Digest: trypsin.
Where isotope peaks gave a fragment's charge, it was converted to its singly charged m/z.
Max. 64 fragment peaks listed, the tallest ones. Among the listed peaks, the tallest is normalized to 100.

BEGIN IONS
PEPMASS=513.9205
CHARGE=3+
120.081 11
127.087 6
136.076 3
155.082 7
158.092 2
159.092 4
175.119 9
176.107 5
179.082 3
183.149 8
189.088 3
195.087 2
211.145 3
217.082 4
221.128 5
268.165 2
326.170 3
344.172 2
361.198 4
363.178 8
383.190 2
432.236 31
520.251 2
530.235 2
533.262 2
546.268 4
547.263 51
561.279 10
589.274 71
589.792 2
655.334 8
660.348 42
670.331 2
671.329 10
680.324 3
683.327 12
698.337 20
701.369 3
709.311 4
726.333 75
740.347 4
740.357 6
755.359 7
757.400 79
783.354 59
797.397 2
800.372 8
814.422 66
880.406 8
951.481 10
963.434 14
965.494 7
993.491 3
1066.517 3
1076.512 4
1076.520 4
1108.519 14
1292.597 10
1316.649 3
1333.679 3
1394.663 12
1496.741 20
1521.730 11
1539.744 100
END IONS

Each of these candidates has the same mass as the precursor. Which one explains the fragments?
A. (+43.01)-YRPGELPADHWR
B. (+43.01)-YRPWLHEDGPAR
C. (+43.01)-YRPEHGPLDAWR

Selected: C, (+43.01)-YRPEHGPLDAWR. Matching the b and y ions to the spectrum gives 5 for A, 4 for B and 17 for C.

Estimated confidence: 90%
Annotated peaks: int. GP-CO 127.087 | Imm-Y 136.076 | int. GP 155.082 | y1-NH3 158.092 | Imm-W 159.092 | y1 175.119 | a1 179.082 | int. PL-CO 183.149 | int. HG 195.087 | int. PL 211.145 | int. GPL 268.165 | int. PLD 326.170 | y2-NH3 344.172 | y2 361.198 | b2 363.178 | int. GPLD 383.190 | y3 432.236 | y4-NH3 530.235 | y4 547.263 | a4 561.279 | b4 589.274 | y5 660.348 | b11++ 683.327 | a5 698.337 | b5-NH3 709.311 | b5 726.333 | a6 755.359 | y6 757.400 | b6 783.354 | y7-NH3 797.397 | y7 814.422 | b7 880.406 | y8 951.481 | a8 965.494 | b8 993.491 | b9 1108.519 | y11-NH3 1316.649 | y11 1333.679 | p 1539.744